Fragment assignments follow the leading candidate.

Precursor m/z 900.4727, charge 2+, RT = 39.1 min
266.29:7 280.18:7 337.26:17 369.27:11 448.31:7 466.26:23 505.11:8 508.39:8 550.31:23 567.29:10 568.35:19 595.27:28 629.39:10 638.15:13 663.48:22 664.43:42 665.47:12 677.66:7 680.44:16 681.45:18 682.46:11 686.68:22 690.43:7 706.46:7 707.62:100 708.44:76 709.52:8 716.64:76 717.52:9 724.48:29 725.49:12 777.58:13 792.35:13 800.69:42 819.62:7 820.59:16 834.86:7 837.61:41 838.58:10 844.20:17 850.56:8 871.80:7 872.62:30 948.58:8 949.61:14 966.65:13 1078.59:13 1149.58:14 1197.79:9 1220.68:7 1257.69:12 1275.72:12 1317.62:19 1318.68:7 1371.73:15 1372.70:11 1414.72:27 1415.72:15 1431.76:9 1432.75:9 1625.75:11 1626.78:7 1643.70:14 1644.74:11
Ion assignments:
- 280.18: b3-18
- 369.27: b4
- 448.31: b5-18
- 466.26: b5
- 706.46: y7-18
- 716.64: y14^2
- 724.48: y7
- 725.49: y7 isotope
- 800.69: y16^2
- 819.62: y8-18
- 820.59: y8-17
- 837.61: y8
- 838.58: y8 isotope
- 844.20: y17^2
- 948.58: y9-18
- 949.61: y9-17
- 966.65: y9
- 1078.59: y10-17
- 1149.58: y11-17
- 1220.68: y12-17
- 1414.72: y14-17
- 1415.72: y14-17 isotope
- 1431.76: y14
- 1432.75: y14 isotope
- 1625.75: b17
- 1626.78: b17 isotope
Best match: (ac)-ASPAPPAAEELPGPAARR, 0.90
Modified residues: acetylation on the N-terminus
Calculated monoisotopic mass: 1798.9326 Da
Error: -1.0 ppm
Protein: G-protein-signaling modulator 1 (Gpsm1, Q9R080)
Residues: 2-19
Order not fixed by the main ion series: P3-A4, P6-E9, P12-R17

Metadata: Species sampled: Rattus rattus. Sample details: material: INS-1E insulinoma cells; strain: INS-1E. Protease: trypsin. Measured on LTQ Orbitrap Velos (CID). Fragment masses are of low resolution, good to about 0.5 m/z.